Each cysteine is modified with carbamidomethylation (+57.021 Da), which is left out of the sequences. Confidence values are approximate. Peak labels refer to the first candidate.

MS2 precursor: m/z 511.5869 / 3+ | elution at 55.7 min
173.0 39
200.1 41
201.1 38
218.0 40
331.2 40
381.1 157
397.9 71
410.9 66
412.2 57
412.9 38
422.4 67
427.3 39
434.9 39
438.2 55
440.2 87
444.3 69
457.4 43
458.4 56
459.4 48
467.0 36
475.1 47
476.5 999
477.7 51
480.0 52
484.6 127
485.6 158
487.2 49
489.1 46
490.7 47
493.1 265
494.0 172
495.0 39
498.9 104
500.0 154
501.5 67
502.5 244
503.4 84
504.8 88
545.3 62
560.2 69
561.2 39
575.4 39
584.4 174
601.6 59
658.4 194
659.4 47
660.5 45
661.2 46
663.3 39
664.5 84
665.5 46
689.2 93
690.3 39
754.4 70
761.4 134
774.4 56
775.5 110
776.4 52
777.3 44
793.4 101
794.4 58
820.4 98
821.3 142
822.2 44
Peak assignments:
218.0 → y2
331.2 → y3
444.3 → y4
658.4 → y6
489.1 → b4
560.2 → b5
689.2 → b6
659.4 → y6 isotope
690.3 → b6 isotope
Leading candidate: FEDPAEGEDVLIAK (90%)
PTMs: none | Molecular formula: C68H105N15O25 | Mass error: -1.1 ppm | Intensity explained: 11% | Measured neutral mass: 1531.739 Da | Order not shown by the fragments: F1-P4, G7-E8, D9-V10, A13-K14

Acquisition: Digest: trypsin. These are CID spectra. Fragment m/z values are accurate only to about 0.5.